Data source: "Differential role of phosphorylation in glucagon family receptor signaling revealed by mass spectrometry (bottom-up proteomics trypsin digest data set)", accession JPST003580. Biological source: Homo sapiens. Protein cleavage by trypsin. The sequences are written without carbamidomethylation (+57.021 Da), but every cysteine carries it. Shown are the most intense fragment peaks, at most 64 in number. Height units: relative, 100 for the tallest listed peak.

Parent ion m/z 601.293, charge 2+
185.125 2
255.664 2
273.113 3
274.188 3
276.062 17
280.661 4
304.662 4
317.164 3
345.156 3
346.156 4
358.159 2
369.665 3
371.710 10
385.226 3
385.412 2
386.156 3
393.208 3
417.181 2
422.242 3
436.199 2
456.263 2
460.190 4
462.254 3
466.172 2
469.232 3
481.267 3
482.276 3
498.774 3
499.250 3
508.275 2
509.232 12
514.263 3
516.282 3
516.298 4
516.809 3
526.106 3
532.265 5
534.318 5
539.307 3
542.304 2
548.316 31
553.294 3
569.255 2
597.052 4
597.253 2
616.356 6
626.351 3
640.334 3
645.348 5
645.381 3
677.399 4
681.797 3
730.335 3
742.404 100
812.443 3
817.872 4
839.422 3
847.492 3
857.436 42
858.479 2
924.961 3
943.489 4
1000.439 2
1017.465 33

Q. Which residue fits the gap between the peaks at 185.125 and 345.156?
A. The residue matching the gap of 160.031 is cysteine (C) with carbamidomethylation, residue mass 160.031.

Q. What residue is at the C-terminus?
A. R, arginine.

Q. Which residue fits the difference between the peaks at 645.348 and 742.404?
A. Here the gap is 97.056, a match for proline (P) with its residue mass of 97.053.

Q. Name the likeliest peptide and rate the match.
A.
#1 ALCDPLEEVR: confident, 99%

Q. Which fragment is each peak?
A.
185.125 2 b2
255.664 2 unassigned
273.113 3 unassigned
274.188 3 y2
276.062 17 int(CD)
280.661 4 unassigned
304.662 4 unassigned
317.164 3 a3
345.156 3 b3
346.156 4 unassigned
358.159 2 int(EEV)
369.665 3 unassigned
371.710 10 y6^2+
385.226 3 y3-H2O
385.412 2 unassigned
386.156 3 unassigned
393.208 3 unassigned
417.181 2 unassigned
422.242 3 unassigned
436.199 2 unassigned
456.263 2 unassigned
460.190 4 b4
462.254 3 unassigned
466.172 2 unassigned
469.232 3 unassigned
481.267 3 unassigned
482.276 3 unassigned
498.774 3 unassigned
499.250 3 unassigned
508.275 2 unassigned
509.232 12 y8^2+
514.263 3 y4-H2O
516.282 3 unassigned
516.298 4 unassigned
516.809 3 unassigned
526.106 3 unassigned
532.265 5 y4
534.318 5 unassigned
539.307 3 unassigned
542.304 2 unassigned
548.316 31 unassigned
553.294 3 unassigned
569.255 2 unassigned
597.052 4 unassigned
597.253 2 unassigned
616.356 6 unassigned
626.351 3 unassigned
640.334 3 unassigned
645.348 5 y5
645.381 3 unassigned
677.399 4 unassigned
681.797 3 unassigned
730.335 3 unassigned
742.404 100 y6
812.443 3 unassigned
817.872 4 unassigned
839.422 3 y7-H2O
847.492 3 unassigned
857.436 42 y7
858.479 2 unassigned
924.961 3 unassigned
943.489 4 unassigned
1000.439 2 y8-NH3
1017.465 33 y8